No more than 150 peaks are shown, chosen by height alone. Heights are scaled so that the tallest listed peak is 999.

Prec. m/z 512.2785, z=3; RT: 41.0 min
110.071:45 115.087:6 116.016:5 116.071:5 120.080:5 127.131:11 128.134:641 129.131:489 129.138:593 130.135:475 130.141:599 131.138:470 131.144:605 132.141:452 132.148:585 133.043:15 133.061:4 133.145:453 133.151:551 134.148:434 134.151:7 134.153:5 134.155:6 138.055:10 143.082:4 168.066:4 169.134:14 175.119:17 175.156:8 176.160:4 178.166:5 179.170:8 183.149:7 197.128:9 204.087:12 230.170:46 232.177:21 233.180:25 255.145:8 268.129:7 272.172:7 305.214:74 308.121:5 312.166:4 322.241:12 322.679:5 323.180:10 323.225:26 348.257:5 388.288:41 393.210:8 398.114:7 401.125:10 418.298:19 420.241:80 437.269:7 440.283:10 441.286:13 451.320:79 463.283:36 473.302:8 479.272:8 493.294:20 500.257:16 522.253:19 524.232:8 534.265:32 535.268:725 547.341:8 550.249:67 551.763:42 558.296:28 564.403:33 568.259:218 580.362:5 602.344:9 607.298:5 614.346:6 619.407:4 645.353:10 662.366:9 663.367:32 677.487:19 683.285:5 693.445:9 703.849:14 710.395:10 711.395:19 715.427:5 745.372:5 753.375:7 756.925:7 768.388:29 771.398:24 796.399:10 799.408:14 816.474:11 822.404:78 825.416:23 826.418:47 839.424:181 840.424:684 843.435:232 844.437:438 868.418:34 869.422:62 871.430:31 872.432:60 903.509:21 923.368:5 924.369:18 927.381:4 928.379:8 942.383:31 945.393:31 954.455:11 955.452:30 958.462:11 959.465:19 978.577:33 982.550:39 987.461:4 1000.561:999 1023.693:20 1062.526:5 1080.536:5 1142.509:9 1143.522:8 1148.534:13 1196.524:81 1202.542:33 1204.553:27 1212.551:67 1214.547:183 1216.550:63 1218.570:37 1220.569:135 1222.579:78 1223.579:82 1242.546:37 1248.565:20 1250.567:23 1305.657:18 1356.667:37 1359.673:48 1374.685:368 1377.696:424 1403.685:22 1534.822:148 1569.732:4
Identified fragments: y1 +K(+304.21) (451.320) | y2 +E(+21.98) (602.344) | y3 +I (715.427) | y4 +T (816.474) | y5 +S (903.509) | y6 +P (1000.561) | y7++ +D (558.296) | b1 +(+304.21)-D (420.241) | b2 +D (535.268) | y6-H2O (982.550) | prec (1534.822) | int. PSTIE(+21.98) (550.249) | tag ion (305.214) | tag reporter (127.131) | tag reporter (128.134) | tag reporter (129.131) | tag reporter (129.138) | tag reporter (130.135) | tag reporter (130.141) | tag reporter (131.138) | tag reporter (131.144) | tag reporter (132.141) | tag reporter (132.148) | tag reporter (133.145) | tag reporter (133.151) | tag reporter (134.148) | tag reporter (134.151) | tag reporter (134.153) | tag reporter (134.155)
Proposed peptide: (+304.21)-DDPSTIEK(+304.21) plus a sodium ion in place of a proton (+21.982 Da), site not determined
Reliability: 90%
Organism: Rattus norvegicus; Precursor neutral mass: 1533.814 Da

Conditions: Organism(s): Rattus norvegicus. Recorded for this sample: material: hippocampus; time: aged (70 weeks old at start); tmt mix: ethanol gavage and water gavage rats; fraction: 14. Protein digestion was performed with trypsin. Source instrument: Q Exactive HF.